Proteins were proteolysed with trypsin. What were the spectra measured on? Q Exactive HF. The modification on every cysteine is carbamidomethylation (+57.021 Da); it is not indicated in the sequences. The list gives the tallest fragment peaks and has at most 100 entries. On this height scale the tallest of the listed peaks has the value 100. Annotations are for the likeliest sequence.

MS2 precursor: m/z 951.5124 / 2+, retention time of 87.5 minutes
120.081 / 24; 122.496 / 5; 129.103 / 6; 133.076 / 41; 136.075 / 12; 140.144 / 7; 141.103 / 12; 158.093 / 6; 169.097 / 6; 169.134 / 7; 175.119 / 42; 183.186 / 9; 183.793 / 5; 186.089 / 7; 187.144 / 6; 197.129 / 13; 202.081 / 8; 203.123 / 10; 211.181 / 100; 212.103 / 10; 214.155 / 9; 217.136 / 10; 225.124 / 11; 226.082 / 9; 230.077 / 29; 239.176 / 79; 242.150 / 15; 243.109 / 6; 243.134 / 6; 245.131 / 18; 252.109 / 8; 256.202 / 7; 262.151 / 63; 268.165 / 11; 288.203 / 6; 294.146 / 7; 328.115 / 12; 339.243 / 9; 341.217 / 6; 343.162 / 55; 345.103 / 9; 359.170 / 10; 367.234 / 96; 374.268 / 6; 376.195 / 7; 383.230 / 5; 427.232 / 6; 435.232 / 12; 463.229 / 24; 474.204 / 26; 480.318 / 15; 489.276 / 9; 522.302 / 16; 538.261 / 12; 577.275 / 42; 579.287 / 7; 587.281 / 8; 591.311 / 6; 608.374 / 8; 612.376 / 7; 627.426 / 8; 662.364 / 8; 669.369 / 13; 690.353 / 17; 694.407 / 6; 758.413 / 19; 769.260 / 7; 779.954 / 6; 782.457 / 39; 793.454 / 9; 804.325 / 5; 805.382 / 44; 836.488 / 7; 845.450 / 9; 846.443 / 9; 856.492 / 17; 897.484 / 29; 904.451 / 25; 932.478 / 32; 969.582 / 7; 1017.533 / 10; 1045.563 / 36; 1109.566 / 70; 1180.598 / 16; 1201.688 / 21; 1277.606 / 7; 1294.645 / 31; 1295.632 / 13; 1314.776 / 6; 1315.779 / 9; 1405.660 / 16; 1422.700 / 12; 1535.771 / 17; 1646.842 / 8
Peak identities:
a2: 211.18
b3: 367.23
b2: 239.18
y9: 1109.57
y1: 175.12
y6: 782.46
y11: 1294.65
y7: 897.48
imm F: 120.08
y13: 1535.77
y10: 1180.60
y4: 522.30
y12-NH3: 1405.66
b4: 480.32
internal LQ: 242.15
y5: 669.37
internal PDD: 328.12
internal AP-CO: 141.10
y12: 1422.70
b7: 793.45
internal LQ-CO: 214.16
a3: 339.24
b5: 608.37
y11-NH3: 1277.61
internal NA: 186.09
internal AP: 169.10
internal LQNA: 427.23
y2: 288.20
internal QN: 243.11
y1-NH3: 158.09
Best hit: [Delta:H(2)C(2)]-VLQLQNAPDDIFSFIR
Confidence: 90%
Other candidates: none close
Precursor mass error: +2.9 ppm
Bond coverage: 12 of 15
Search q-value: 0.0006
Source protein: Ice nucleation protein (PROFUN_00189, A0A2P6P0Y4)
Taxon: Planoprotostelium fungivorum
Observed mass: 1901.010 Da
Residues the ladder does not order: V1-L2, P8-D9, S13-F14